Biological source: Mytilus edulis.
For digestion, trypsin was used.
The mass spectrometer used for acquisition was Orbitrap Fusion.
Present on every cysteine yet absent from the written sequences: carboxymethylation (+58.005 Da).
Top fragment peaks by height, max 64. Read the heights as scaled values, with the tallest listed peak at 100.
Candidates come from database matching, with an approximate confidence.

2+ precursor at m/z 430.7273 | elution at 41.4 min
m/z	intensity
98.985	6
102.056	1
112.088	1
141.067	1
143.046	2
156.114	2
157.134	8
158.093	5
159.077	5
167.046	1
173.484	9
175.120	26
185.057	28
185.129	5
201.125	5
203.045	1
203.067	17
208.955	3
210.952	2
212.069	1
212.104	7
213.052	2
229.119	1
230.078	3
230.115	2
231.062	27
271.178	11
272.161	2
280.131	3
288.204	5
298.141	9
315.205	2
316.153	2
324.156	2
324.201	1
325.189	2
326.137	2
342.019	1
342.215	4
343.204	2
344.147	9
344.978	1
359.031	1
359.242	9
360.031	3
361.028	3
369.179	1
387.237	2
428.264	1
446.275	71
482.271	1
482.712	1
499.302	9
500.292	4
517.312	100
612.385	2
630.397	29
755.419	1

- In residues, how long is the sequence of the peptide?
  It contains 8 residues.

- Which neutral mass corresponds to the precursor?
  859.440 Da [(m/z − 1.00728) × 2].

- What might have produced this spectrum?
  DN[Deamidated]LASALR
Confidence: good
Other possibilities: none

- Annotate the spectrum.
    175.120 y1
  288.204 y2
  359.242 y3
  446.275 y4
  517.312 y5
  630.397 y6
  231.062 b2
  344.147 b3
  158.093 y1-NH3
  271.178 y2-NH3
  342.215 y3-NH3
  428.264 y4-H2O
  499.302 y5-H2O
  612.385 y6-H2O
  213.052 b2-H2O
  326.137 b3-H2O
  203.067 a2
  316.153 a3
  141.067 internal-AS-H2O
  157.134 internal-LA-CO
  159.077 internal-AS
  185.129 internal-LA
  201.125 internal-N[Deamidated]L-CO
  212.104 internal-ASA-H2O
  229.119 internal-N[Deamidated]L
  230.115 internal-ASA
  272.161 internal-LAS
  112.088 imm(R-NH3)

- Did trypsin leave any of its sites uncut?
  It has none.

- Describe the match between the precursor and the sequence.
  Error in ppm: +0.1 (calculated m/z 430.7272).

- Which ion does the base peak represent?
  m/z 517.312 corresponds to y5, i.e. the last 5 residues (ASALR), charge 1+.